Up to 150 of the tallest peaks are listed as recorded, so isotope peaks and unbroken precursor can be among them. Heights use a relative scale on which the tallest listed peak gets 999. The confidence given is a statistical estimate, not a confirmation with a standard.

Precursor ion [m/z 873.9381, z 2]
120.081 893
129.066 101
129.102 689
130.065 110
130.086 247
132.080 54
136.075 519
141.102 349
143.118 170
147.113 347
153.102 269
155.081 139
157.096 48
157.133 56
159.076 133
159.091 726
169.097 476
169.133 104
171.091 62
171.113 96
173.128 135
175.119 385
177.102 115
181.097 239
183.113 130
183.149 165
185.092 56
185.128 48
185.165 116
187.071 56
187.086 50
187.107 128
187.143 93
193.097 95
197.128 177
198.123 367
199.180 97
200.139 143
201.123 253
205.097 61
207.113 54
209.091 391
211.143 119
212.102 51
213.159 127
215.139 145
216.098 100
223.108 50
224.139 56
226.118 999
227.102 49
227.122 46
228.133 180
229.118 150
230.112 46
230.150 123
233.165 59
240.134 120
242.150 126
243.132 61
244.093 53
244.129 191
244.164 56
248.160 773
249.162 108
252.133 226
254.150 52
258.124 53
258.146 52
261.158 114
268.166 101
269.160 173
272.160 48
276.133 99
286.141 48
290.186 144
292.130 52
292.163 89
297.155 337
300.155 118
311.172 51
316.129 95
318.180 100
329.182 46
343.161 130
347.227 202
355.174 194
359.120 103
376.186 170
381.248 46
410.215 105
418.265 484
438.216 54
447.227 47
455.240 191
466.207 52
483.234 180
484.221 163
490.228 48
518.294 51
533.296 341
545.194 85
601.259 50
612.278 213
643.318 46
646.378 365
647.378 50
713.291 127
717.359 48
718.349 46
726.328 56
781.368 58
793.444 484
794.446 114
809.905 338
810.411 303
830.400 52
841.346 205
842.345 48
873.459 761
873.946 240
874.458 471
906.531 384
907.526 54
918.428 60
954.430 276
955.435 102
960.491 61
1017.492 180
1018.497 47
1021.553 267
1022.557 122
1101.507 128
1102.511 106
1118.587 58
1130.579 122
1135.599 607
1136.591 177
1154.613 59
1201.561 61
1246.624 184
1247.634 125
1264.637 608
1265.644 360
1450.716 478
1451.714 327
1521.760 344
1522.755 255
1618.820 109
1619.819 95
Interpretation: [Carbamidomethyl]-APAWENDLFLDAVTK, likely
Measured neutral mass: 1745.862 Da
Matched peaks:
  120.081 immonium F
  129.066 b1
  129.102 y1-18
  130.086 y1-17
  141.102 int PA-28
  143.118 int AV-28
  147.113 y1
  159.076 int DA-28
  159.091 immonium W
  169.097 int PA
  171.113 int AV
  173.128 int VT-28
  183.113 int VT-18
  187.071 int DA
  198.123 a2
  201.123 int VT
  216.098 int EN-28
  226.118 b2
  227.122 b2 isotope
  229.118 int DL
  230.150 y2-18
  233.165 int LF-28
  244.093 int EN
  248.160 y2
  249.162 y2 isotope
  254.150 int AVT-18
  258.124 int AW
  261.158 int LF
  269.160 a3
  272.160 int AVT
  286.141 int DAV
  297.155 b3
  300.155 int LDA
  316.129 int WE
  343.161 int NDL
  347.227 y3
  355.174 int PAW
  359.120 int END
  376.186 int DLF
  418.265 y4
  455.240 a4
  483.234 b4
  484.221 int PAWE
  490.228 int NDLF
  533.296 y5
  545.194 int WEND
  612.278 b5
  646.378 y6
  647.378 y6 isotope
  713.291 int PAWEND
  717.359 y12-17^2
  726.328 b6
  793.444 y7
  794.446 y7 isotope
  809.905 y14^2
  810.411 y14^2 isotope
  841.346 b7
  842.345 b7 isotope
  906.531 y8
  907.526 y8 isotope
  954.430 b8
  955.435 b8 isotope
  1021.553 y9
  1022.557 y9 isotope
  1101.507 b9
  1102.511 b9 isotope
  1135.599 y10
  1246.624 y11-18
  1247.634 y11-18 isotope
  1264.637 y11
  1265.644 y11 isotope
  1450.716 y12
  1451.714 y12 isotope
  1521.760 y13
  1522.755 y13 isotope
  1618.820 y14
  1619.819 y14 isotope

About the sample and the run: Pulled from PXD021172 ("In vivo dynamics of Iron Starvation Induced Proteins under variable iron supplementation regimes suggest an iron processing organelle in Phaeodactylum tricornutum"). The sample was sourced from Phaeodactylum tricornutum. Sample conditions: material: cells. The protein sample was treated with trypsin for digestion. Spectrometer: Q Exactive Plus.